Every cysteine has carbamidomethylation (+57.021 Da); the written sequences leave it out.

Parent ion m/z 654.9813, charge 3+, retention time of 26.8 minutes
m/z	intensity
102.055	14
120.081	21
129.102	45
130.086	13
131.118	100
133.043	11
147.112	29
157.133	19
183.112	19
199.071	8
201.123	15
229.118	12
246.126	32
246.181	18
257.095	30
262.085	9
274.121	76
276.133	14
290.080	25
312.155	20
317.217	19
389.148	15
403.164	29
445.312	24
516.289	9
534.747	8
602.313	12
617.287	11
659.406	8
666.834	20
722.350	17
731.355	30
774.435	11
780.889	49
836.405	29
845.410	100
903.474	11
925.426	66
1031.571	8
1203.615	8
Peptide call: LCQ(deam)VEEGDKEDVDKAVK
Chance of being right: 99%
Elemental formula: C81H135N21O33S; Calculated monoisotopic mass: 1961.9252 Da; Precursor error: -1.6 ppm; Intensity explained: 76%; Protein match: Aldehyde dehydrogenase 1A1 (ALDH1A1, P00352); Protein's organism: Homo sapiens
Matched peaks: Imm-E at 102.055, y1-18 at 129.102, y1-17 at 130.086, Imm-C(cam) at 133.043, y1 at 147.112, internal Q(deam)V-28 at 201.123, internal Q(deam)V at 229.118, a2 at 246.126, y2 at 246.181, internal CQ(deam)-28 at 262.085, b2 at 274.121, internal CQ(deam) at 290.080, y3 at 317.217, internal CQ(deam)V at 389.148, b3 at 403.164, y4 at 445.312, y9(2+) at 516.289, y11(2+) at 602.313, y16(3+) at 617.287, y6 at 659.406, y12(2+) at 666.834, y13-18(2+) at 722.350, y13(2+) at 731.355, y7 at 774.435, y14(2+) at 780.889, y15-18(2+) at 836.405, y15(2+) at 845.410, y8 at 903.474, y16(2+) at 925.426, y9 at 1031.571, y11 at 1203.615

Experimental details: Source species: Homo sapiens. Sample details: method: strong cation exchange fractionation; extract: strong cation exchange peptide fraction; fraction: SCX fraction 3. How were the ions fragmented? By HCD.